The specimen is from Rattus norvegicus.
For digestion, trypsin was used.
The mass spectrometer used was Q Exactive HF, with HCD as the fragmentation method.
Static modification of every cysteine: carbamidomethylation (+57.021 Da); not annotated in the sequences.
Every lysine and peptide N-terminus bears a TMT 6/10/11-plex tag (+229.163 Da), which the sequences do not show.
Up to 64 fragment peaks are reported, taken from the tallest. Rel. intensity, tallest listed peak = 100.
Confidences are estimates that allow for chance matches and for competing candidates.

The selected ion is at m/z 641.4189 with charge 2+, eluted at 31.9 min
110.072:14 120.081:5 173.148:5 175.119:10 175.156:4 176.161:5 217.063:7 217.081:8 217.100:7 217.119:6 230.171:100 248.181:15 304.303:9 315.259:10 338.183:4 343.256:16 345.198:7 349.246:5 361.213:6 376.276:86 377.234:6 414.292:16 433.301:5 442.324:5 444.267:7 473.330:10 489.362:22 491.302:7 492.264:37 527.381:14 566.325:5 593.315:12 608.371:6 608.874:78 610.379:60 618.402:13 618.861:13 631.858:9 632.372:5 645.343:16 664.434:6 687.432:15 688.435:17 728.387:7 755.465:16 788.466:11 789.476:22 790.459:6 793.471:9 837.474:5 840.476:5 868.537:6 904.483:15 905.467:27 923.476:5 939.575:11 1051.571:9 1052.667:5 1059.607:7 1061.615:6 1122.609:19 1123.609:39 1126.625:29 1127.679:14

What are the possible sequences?
LALHELK
Est. probability: 0.99

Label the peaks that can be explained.
y1 +K at 376.28, y2 +L at 489.36, y3 +E at 618.40, y4 +H at 755.47, y5 +L at 868.54, y6 +A at 939.58, b1 +L at 343.26, b2 +A at 414.29, b3 +L at 527.38, b4 +H at 664.43, b5 +E at 793.47, a1 at 315.26, imm(H) at 110.07, whole tag at 230.17

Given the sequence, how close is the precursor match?
The expected m/z is 641.4184, making the error +0.8 ppm.

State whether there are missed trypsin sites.
Count: 0.

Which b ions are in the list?
b1, b2, b3, b4 and b5.

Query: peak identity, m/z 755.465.
m/z 755.465, ion y4, the last 4 residues (HELK), charge 1+.